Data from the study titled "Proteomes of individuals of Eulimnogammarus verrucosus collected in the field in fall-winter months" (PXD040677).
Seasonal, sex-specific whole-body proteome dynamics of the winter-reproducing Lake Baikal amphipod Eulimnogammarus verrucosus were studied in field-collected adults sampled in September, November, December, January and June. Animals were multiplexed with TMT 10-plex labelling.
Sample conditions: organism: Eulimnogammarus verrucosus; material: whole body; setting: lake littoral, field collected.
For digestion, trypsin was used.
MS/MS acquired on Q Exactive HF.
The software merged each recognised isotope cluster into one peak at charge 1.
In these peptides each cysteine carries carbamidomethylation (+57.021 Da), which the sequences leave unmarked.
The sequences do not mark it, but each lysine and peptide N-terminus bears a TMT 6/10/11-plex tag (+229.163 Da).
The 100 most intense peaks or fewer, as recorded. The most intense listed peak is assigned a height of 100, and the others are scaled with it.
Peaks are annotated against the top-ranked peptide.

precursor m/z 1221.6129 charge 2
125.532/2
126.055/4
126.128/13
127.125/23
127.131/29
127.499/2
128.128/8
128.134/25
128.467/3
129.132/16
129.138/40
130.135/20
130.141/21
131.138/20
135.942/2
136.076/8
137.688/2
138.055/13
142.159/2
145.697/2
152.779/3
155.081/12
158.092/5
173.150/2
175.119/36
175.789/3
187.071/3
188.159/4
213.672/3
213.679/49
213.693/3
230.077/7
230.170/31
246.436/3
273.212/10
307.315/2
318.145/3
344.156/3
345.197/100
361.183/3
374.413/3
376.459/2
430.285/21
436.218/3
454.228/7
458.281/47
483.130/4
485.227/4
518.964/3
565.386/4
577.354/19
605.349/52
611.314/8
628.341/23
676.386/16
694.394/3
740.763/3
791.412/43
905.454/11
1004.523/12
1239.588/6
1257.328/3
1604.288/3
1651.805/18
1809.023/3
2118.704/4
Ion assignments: 126.128 [tag reporter]; 127.125 [tag reporter]; 127.131 [tag reporter]; 128.128 [tag reporter]; 128.134 [tag reporter]; 129.132 [tag reporter]; 129.138 [tag reporter]; 130.135 [tag reporter]; 130.141 [tag reporter]; 131.138 [tag reporter]; 136.076 [immonium Y]; 155.081 [internal-PG]; 158.092 [y(1)-NH3]; 175.119 [y(1)]; 187.071 [internal-AN(deam)]; 230.077 [internal-N(deam)N]; 230.170 [tag ion]; 318.145 [internal-YPG]; 344.156 [y(3)-NH3]; 345.197 [b(1)]; 361.183 [y(3)]; 430.285 [a(2)]; 454.228 [internal-PGIAD]; 458.281 [b(2)]; 577.354 [a(3)]; 605.349 [b(3)]; 611.314 [y(6)-NH3]; 628.341 [y(6)]; 676.386 [b(4)]; 791.412 [b(5)]; 905.454 [b(6)]; 1004.523 [b(7)]; 1651.805 [b(14)]
Sequences that fit: {"DLFAN(deam)NVLSGGTTMYPGIADR": "moderate", "DLFANN(deam)VLSGGTTMYPGIADR": "very weak"}
Precursor neutral mass: 2441.211 Da